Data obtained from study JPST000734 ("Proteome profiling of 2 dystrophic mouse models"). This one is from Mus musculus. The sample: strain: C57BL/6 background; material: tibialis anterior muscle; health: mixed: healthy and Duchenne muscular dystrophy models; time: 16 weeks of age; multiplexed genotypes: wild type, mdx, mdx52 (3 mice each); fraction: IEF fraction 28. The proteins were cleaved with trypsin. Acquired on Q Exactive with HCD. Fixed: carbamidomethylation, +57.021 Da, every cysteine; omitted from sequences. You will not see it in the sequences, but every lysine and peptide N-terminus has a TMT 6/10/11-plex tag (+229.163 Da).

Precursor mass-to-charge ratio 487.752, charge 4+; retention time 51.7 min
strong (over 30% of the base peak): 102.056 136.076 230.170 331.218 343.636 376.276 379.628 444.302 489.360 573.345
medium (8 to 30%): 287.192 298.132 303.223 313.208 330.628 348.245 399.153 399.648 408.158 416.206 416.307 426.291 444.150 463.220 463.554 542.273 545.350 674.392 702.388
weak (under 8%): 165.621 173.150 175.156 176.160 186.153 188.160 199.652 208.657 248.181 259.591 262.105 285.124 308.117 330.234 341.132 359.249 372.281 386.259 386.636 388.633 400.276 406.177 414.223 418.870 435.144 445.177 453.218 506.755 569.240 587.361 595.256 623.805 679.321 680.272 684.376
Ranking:
1. TIEEYAICPDLK plus a calcium ion in place of two protons (+37.947 Da), site not determined [90%]
Source protein: Phosphoglucomutase-1 (Pgm1, Q9D0F9)
Location: 153-164
Species: Mus musculus
Peak assignments: imm E (102.056), imm Y (136.076), tag ion (230.170), a1 (303.223), b1 (331.218), y1-17 (359.249), y1 (376.276), a2 (416.307), b2-18 (426.291), b2 (444.302), y2 (489.360), y6^2 (506.755), y7^2 (542.273), a3 (545.350), b3 (573.345), y8^2 (623.805), a4 (674.392), y9-18^2 (679.321), b4-18 (684.376), b4 (702.388)